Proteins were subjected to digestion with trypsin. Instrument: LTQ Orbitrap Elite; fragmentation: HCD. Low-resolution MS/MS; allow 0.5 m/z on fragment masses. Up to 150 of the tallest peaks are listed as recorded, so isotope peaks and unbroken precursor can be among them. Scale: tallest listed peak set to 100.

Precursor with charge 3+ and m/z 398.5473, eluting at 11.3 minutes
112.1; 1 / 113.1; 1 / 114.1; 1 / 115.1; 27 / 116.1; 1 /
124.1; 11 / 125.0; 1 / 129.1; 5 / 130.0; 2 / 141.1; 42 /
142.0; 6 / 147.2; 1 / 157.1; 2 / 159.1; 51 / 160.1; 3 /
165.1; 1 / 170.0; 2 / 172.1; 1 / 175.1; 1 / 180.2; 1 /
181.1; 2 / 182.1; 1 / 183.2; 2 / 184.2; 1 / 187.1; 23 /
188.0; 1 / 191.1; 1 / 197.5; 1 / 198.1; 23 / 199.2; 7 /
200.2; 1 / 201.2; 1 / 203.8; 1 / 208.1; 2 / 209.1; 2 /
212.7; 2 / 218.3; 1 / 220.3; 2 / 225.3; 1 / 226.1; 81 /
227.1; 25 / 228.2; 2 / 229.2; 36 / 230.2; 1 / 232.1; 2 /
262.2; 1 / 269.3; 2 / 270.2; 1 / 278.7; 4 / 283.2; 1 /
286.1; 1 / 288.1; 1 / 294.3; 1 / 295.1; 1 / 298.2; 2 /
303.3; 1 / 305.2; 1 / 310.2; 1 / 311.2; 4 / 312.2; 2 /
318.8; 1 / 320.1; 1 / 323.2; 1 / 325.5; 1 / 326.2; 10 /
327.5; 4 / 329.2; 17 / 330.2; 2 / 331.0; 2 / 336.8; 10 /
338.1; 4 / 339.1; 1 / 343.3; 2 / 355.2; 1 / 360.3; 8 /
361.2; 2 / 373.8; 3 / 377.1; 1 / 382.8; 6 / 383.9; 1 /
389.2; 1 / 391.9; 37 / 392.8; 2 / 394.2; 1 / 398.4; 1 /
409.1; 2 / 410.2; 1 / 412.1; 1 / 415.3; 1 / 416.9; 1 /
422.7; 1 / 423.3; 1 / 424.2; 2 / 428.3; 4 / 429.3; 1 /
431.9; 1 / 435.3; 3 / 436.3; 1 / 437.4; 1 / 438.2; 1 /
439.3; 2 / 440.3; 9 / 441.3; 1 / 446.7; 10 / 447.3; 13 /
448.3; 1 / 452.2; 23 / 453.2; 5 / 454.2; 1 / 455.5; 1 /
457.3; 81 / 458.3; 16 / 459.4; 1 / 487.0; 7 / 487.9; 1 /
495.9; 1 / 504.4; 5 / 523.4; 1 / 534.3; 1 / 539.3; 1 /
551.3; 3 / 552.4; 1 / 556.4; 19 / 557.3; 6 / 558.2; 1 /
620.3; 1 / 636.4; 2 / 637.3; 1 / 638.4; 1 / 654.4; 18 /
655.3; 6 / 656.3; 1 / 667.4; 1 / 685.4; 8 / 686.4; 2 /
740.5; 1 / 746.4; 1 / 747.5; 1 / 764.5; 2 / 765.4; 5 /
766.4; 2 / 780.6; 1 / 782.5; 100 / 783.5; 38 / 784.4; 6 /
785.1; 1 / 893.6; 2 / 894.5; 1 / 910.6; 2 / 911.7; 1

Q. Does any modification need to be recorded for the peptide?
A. No modifications to list.

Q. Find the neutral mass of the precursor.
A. The value is 1192.620 Da, the product of (m/z − 1.00728) and 3.

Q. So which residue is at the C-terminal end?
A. K (lysine).

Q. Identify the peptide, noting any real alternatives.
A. GEPQPEVPGRK (prob. 99%)

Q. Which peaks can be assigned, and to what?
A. 129.1 (y(1)-H2O) | 159.1 (a(2)) | 187.1 (b(2)) | 229.2 (y(6)+++ or y(4)++) | 278.7 (y(5)++) | 336.8 (y(9)+++) | 360.3 (y(3)) | 361.2 (y(3) M+1) | 382.8 (y(7)-H2O++) | 391.9 (y(7)++) | 440.3 (y(4)-NH3) | 441.3 (y(4)-NH3 M+1) | 457.3 (y(4)) | 458.3 (y(4) M+1) | 504.4 (y(9)++) | 556.4 (y(5)) | 557.3 (y(5) M+1) | 685.4 (y(6)) | 686.4 (y(6) M+1) | 765.4 (y(7)-NH3) | 766.4 (y(7)-NH3 M+1) | 782.5 (y(7)) | 783.5 (y(7) M+1)

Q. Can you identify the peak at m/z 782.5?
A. Peak m/z 782.5 -> y(7): the last 7 residues (PEVPGRK), charge 1+.

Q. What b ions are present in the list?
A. b2.

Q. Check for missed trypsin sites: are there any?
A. Missed after R10; count 1.

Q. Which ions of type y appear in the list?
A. y3, y4, y5, y6, y7 and y9.